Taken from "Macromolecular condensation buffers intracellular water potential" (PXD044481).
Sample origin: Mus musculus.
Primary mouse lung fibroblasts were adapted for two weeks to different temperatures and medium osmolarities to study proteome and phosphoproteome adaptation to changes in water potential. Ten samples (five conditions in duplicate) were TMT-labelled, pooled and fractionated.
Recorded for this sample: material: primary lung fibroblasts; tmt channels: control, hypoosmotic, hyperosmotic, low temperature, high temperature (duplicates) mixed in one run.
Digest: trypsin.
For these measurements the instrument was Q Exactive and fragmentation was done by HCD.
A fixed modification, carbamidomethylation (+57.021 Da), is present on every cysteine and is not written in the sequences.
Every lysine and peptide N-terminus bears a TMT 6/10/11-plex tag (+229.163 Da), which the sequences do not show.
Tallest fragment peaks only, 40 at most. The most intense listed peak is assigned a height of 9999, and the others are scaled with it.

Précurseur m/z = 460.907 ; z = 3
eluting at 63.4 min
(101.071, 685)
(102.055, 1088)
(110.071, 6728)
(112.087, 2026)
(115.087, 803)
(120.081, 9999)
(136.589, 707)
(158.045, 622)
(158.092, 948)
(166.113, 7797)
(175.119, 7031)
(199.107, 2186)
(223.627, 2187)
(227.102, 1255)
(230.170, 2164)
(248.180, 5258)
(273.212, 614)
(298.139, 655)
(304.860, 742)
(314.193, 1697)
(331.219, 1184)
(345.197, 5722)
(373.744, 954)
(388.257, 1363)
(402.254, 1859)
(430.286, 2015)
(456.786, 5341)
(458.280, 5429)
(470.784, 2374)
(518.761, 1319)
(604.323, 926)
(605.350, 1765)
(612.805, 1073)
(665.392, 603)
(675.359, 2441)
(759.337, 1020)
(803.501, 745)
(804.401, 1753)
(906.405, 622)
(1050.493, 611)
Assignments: 175.119: y1 +R | 331.219: y2 +R | 166.113: y2++ | 223.627: y3++ +D | 518.761: y8++ | 345.197: b1 +D | 458.280: b2 +I | 605.350: b3 +F | 1050.493: b7 | 158.092: y1-NH3 | 314.193: y2-NH3 | 759.337: y6-NH3 | 906.405: y7-NH3 | 430.286: a2 | 102.055: imm(E) | 112.087: imm(R-NH3) | 120.081: imm(F) | 230.170: intact tag
Putative peptide: DIFSNEDRR (confidence 0.99)
Monoisotopic mass: 1379.6996 Da
Matched intensity: 58%
Bond coverage: 6 of 8
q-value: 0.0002
Neutral mass: 1379.699 Da
Order taken from the database: S4-E6